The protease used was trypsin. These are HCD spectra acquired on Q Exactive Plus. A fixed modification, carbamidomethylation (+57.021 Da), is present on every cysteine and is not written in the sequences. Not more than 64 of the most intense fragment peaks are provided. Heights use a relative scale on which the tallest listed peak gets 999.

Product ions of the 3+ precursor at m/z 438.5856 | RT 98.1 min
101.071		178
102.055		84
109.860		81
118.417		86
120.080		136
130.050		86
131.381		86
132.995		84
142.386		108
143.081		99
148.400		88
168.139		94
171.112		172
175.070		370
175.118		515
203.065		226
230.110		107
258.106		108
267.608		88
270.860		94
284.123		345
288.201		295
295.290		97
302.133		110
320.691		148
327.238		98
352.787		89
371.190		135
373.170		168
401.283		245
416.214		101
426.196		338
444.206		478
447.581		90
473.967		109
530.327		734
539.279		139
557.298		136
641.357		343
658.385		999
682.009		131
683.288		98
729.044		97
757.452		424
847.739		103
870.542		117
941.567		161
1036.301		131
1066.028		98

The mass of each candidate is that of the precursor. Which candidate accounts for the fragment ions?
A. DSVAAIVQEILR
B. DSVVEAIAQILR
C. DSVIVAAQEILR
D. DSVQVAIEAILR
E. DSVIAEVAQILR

Candidate A: DSVAAIVQEILR. Matched b and y ions stand at 12 for A, 5 for B, 7 for C, 5 for D and 5 for E.

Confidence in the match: 99%
Labelled peaks:
imm(Q): 101.071
imm(E): 102.055
int(AA): 143.081
int(VA): 171.112
a2: 175.070
y1: 175.118
b2: 203.065
int(QE-28): 230.110
int(QE): 258.106
b3-18: 284.123
y2: 288.201
b3: 302.133
y5-18(2+): 320.691
int(QEI): 371.190
b4: 373.170
y3: 401.283
a5: 416.214
b5-18: 426.196
b5: 444.206
y4: 530.327
b6-18: 539.279
y5-17: 641.357
y5: 658.385
y6: 757.452
y7: 870.542
y8: 941.567